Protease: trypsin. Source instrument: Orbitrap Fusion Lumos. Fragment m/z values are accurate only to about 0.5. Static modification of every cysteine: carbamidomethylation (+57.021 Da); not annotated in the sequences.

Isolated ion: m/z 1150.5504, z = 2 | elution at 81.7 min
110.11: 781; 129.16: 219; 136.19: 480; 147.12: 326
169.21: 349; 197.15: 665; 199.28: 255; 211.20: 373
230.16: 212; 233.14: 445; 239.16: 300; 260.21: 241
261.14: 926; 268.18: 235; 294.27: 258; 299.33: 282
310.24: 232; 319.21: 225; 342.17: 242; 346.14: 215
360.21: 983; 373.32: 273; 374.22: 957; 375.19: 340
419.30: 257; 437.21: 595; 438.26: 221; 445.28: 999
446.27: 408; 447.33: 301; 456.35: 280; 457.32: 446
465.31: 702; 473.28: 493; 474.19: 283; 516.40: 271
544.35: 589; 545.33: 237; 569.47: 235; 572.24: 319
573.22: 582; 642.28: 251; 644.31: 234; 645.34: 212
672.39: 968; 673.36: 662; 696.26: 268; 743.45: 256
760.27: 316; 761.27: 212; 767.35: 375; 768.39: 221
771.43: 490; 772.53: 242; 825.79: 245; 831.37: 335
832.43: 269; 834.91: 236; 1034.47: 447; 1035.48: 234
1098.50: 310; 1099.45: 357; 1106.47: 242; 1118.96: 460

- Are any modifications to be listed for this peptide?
  Yes, the peptide has oxidation on M20.

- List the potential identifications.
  {"VPYIAQVMNDAPAVASTDYM(+15.99)K": "very strong"}

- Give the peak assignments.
  a4 = 445.28 | b3 = 360.21 | b6 = 672.39 | b2 = 197.15 | b5 = 544.35 | b4 = 473.28 | b7 = 771.43 | imm(Y) = 136.19 | y3 = 457.32 | a2 = 169.21 | y7 = 831.37 | y1 = 147.12 | y4 = 572.24 | y6 = 760.27 | y10 = 1098.50 | a5 = 516.40 | y2 = 294.27 | a7 = 743.45 | b3-H2O = 342.17 | b7 M+1 = 772.53 | b5 M+1 = 545.33 | a6 = 644.31 | y1-H2O = 129.16

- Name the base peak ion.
  The peak at m/z 445.28 is assigned to a4, which represents the first 4 residues (VPYI), charge 1+, minus CO.

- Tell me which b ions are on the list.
  b2, b3, b4, b5, b6 and b7.